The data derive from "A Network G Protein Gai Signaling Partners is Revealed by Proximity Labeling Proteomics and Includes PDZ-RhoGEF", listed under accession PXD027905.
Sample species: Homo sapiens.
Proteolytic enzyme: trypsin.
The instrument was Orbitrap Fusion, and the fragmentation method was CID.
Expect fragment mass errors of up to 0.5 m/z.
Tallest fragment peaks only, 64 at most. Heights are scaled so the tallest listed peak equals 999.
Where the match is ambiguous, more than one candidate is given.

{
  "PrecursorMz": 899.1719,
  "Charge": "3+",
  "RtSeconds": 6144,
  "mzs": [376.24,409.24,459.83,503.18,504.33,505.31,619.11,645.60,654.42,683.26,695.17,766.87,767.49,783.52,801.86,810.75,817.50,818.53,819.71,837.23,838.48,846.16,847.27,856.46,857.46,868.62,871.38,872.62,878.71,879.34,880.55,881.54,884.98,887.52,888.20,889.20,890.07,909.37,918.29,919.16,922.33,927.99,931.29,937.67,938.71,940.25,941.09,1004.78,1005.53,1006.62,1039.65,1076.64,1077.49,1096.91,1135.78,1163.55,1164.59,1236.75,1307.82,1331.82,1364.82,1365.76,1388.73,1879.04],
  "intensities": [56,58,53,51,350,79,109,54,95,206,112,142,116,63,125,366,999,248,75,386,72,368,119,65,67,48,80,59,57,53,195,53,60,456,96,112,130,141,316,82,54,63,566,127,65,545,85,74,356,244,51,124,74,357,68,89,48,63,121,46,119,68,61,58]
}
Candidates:
1. [TMT6plex]-IRPLEVPTTAGPASASTPTDGAK[TMT6plex] - very high
Chemical formula: C112[13C]8H201N29[15N]2O38; Calculated mass: 2694.4958 Da; Mass error: -0.7 ppm; Backbone bonds with an ion: 12 of 22; Neutral mass: 2694.494 Da; Residues the ladder does not order: I1-V6, P7-T8, P12-A13, P18-D20, G21-A22
Matched peaks: 376.24 = y1, 504.33 = y3, 817.50 = y6, 409.24 = y6 2+, 459.83 = y7 2+, 1005.53 = y8, 1076.64 = y9, 1163.55 = y10, 1331.82 = y12, 1388.73 = y13, 695.17 = y13 2+, 937.67 = b6, 1135.78 = b8, 1236.75 = b9, 619.11 = b9 2+, 1307.82 = b10, 654.42 = b10 2+, 1364.82 = b11, 683.26 = b11 2+, 766.87 = b13 2+, 810.75 = b14 2+, 846.16 = b15 2+, 1879.04 = b17, 940.25 = b17 2+, 1096.91 = b20 2+, 837.23 = b15-H2O 2+, 931.29 = b17-H2O 2+, 801.86 = b14-H2O 2+ or b14-NH3 2+, 505.31 = y3 isotope, 818.53 = y6 isotope, 938.71 = b6 isotope, 1006.62 = y8 isotope, 1077.49 = y9 isotope, 1164.59 = y10 isotope, 1365.76 = b11 isotope